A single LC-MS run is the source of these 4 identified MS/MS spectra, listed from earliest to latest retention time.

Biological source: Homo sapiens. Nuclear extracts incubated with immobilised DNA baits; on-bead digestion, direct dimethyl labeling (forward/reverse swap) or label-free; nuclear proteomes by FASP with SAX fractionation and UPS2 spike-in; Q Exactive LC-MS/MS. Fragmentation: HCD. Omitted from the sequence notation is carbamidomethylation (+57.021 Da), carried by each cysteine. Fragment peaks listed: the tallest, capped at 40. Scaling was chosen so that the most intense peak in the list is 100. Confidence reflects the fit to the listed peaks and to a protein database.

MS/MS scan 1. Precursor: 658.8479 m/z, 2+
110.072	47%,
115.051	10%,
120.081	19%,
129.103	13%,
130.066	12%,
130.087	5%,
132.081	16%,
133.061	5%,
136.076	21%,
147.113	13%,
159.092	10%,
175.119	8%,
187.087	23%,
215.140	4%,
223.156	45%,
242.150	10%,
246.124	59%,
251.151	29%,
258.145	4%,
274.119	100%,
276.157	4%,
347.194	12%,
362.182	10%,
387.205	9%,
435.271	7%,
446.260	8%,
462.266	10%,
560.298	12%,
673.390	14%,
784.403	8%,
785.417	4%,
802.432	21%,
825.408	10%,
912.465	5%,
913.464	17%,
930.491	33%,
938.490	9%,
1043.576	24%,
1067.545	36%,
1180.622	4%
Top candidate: SWIQEINVAEK (secure)
Modified residues: none
Bonds covered: 8 of 10
Order not shown by the fragments: S1-W2, I6-N7
Assigned peaks:
- 274.119: b2
- 246.124: a2
- 930.491: y8
- 1043.576: y9
- 802.432: y7
- 913.464: y8-NH3
- 673.390: y6
- 147.113: y1
- 129.103: y1-H2O
- 347.194: y3
- 242.150: internal-IQ
- 159.092: immonium W
- 387.205: b3
- 446.260: y4
- 130.087: y1-NH3
- 258.145: y2-H2O
- 276.157: y2

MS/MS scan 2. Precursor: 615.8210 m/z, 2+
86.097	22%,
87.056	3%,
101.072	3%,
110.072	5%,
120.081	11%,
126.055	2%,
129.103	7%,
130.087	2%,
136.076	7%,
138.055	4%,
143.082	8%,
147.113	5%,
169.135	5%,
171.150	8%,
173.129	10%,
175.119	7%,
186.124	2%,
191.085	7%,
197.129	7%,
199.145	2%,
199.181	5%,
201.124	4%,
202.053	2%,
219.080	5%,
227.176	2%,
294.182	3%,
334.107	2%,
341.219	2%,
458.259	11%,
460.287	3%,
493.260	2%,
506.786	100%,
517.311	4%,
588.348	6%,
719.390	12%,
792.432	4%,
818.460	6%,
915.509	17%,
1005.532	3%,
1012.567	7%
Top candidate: SMPPVMAAALSR (secure)
Modified residues: none
Bonds covered: 7 of 11
Order not shown by the fragments: S1-M2, A8-S11
Assigned peaks:
- 506.786: y10++
- 86.097: immonium L/I
- 915.509: y9
- 719.390: y7
- 458.259: y9++
- 173.129: internal-LS-CO
- 143.082: internal-AA
- 175.119: y1
- 1012.567: y10
- 191.085: a2
- 197.129: internal-PV
- 588.348: y6
- 818.460: y8
- 219.080: b2
- 169.135: internal-PV-CO
- 517.311: y5
- 201.124: internal-LS
- 294.182: internal-PPV

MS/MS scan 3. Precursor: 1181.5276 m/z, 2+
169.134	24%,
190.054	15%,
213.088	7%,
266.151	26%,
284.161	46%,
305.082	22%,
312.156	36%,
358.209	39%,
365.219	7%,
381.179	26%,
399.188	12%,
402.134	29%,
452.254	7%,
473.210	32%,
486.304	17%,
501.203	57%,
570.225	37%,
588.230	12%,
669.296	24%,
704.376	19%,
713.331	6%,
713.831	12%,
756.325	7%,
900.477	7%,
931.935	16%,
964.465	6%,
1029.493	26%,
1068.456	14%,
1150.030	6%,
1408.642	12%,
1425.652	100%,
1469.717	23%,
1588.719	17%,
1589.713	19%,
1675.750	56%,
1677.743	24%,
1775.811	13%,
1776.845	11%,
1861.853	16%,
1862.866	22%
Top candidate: [+42.0106]-M[+15.9949]DPVSVSYPSNYMESMKPNK (secure)
Modified residues: acetylation on the N-terminus and oxidation on M1
Bonds covered: 12 of 19
Order not shown by the fragments: P9-Y12, M13-E14, S15-M16, P18-K20
Assigned peaks:
- 1425.652: y12
- 501.203: b4
- 1675.750: y14
- 284.161: internal-PVS
- 358.209: y3
- 570.225: b5-H2O
- 312.156: internal-DPV
- 473.210: a4
- 402.134: b3
- 266.151: internal-PVS-H2O
- 1029.493: y18++
- 669.296: b6-H2O
- 305.082: b2
- 1862.866: y16 M+1
- 704.376: y6
- 1589.713: y13 M+1
- 486.304: y4
- 1588.719: y13
- 1861.853: y16
- 190.054: b1
- 399.188: internal-DPVS
- 588.230: b5
- 213.088: internal-DP
- 756.325: b7-H2O
- 713.331: y12++
- 964.465: y8

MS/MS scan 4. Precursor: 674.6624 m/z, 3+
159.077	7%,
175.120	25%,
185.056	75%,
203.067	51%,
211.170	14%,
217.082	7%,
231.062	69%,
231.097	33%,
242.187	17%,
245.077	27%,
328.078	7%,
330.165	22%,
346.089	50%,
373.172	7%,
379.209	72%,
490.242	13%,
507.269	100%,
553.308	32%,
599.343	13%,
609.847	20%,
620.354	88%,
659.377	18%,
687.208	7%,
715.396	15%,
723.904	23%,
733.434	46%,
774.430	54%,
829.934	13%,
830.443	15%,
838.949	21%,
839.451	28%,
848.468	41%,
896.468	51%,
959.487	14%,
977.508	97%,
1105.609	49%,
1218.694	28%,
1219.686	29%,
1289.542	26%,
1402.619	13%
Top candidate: DDDETEVLKEDIIQGFR (secure)
Modified residues: none
Bonds covered: 14 of 16
Order not shown by the fragments: G15-F16
Assigned peaks:
- 507.269: y4
- 977.508: y8
- 620.354: y5
- 379.209: y3
- 231.062: b2
- 774.430: y13++
- 203.067: a2
- 896.468: y15++
- 346.089: b3
- 1105.609: y9
- 733.434: y6
- 848.468: y7
- 231.097: internal-ET
- 553.308: y9++
- 1218.694: y10
- 839.451: y14++ M+1
- 245.077: internal-DE
- 1289.542: b11
- 175.120: y1
- 723.904: y12++
- 330.165: internal-TEV
- 838.949: y14++
- 609.847: y10++
- 659.377: y11++
- 242.187: internal-LK
- 830.443: y7-H2O
- 715.396: y12-NH3++
- 959.487: y8-H2O
- 829.934: y14-H2O++
- 1402.619: b12
- 490.242: y4-NH3
- 373.172: internal-KED
- 217.082: internal-DE-CO
- 328.078: b3-H2O
- 687.208: b6-H2O